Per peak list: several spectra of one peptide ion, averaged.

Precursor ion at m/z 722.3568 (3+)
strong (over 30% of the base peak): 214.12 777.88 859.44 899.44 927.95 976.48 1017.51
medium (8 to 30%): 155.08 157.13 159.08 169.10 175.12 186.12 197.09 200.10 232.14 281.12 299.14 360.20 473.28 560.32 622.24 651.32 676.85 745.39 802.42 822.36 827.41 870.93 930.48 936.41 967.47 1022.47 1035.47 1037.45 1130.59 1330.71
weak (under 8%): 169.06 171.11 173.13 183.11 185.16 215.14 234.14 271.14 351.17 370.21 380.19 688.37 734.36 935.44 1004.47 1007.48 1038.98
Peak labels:
* 175.12 = y1 +R
* 232.14 = y2 +G
* 360.20 = y3 +Q
* 473.28 = y4 +L
* 560.32 = y5 +S
* 688.37 = y6 +Q
* 745.39 = y7 +G
* 802.42 = y8 +G
* 859.44 = y9 +G
* 930.48 = y10 +A
* 1017.51 = y11 +S
* 1130.59 = y12 +I
* 1330.71 = y14 +TV
* 734.36 = y15 2+ +D[Cation:Na]
* 777.88 = y16 2+ +S
* 827.41 = y17 2+ +V
* 870.93 = y18 2+ +S
* 899.44 = y19 2+ +G
* 927.95 = y20 2+ +G
* 976.48 = y21 2+ +P
* 651.32 = y21 3+
* 214.12 = b2 +VN
* 936.41 = b10
* 1035.47 = b11 +V
* 967.47 = y21-H2O 2+
* 197.09 = b2-NH3
* 351.17 = b4-NH3
* 186.12 = a2
* 1007.48 = a11
* 155.08 = int(PG)
* 159.08 = int(SA)
* 299.14 = int(PGGS)
Leading candidate: VNPGGSVSDTVISAGGGQSLQGR plus a sodium ion in place of a proton (+21.982 Da), site not determined (firm)
Source protein: Antigen 43 (flu, P39180); Residues: 123-145; Species: Escherichia coli

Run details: Taxonomy: Escherichia coli. The method of fragmentation was HCD.